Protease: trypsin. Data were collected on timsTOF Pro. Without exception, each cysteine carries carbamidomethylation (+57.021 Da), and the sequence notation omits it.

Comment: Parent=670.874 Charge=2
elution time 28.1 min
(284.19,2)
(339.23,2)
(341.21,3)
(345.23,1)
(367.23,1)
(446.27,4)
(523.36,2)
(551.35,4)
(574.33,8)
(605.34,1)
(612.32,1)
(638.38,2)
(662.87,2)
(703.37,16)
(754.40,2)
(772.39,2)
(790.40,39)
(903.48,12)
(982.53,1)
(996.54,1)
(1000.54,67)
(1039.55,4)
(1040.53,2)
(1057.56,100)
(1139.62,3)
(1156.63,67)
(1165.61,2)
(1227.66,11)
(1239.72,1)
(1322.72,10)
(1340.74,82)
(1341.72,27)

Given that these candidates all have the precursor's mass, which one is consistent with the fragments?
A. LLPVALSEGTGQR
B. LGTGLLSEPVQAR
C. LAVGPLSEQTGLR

C, peptide LAVGPLSEQTGLR. The b and y ions that match come to 1 for A, 1 for B and 15 for C.

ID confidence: 99%
Peaks accounted for:
mz,ion
345.23,y3
446.27,y4
574.33,y5
703.37,y6
790.40,y7
903.48,y8
1000.54,y9
1057.56,y10
1156.63,y11
1227.66,y12
284.19,b3
341.21,b4
551.35,b6
638.38,b7
996.54,b10
772.39,y7-H2O
982.53,y9-H2O
1039.55,y10-H2O
1040.53,y10-NH3
523.36,a6
1340.74,precursor
367.23,internal VGPL